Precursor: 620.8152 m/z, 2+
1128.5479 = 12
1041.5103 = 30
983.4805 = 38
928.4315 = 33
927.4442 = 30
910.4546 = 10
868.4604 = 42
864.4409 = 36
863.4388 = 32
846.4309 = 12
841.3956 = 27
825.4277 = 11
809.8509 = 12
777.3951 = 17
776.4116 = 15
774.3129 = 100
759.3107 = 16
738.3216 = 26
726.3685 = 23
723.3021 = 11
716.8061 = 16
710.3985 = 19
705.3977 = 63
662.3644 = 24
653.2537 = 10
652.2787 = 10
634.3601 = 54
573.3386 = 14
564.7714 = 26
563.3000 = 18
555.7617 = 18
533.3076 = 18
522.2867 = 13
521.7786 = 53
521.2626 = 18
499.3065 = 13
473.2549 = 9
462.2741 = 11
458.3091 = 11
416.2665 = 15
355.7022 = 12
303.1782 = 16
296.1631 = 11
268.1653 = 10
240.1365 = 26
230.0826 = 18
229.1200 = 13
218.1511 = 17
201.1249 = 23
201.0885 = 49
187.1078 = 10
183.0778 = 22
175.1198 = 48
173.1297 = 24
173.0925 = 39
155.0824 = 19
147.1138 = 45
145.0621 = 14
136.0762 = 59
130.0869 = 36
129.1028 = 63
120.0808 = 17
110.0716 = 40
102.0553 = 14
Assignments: 175.1198 (y1 +R); 462.2741 (y4 +TSV); 533.3076 (y5 +A); 634.3601 (y6 +T); 705.3977 (y7 +A); 868.4604 (y8 +Y); 983.4805 (y9 +D); 145.0621 (b2 +GS); 240.1365 (b3-H2O); 136.0762 (immonium Y)
Suggested sequence: GSLDYATATSVR
Certainty: secure, 99%
Molecular formula: C52H85N15O20
Bond coverage: 8 of 11
From protein: Acetyl-CoA hydrolase (ACH1, P32316)

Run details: In terms of species, the sample is from Saccharomyces cerevisiae. Sample conditions: material: mitochondria; genotype: fmp40 deletion; method: Orbitrap Exploris 480, DDA positive mode. The sample was digested using trypsin. Fragmentation | HCD.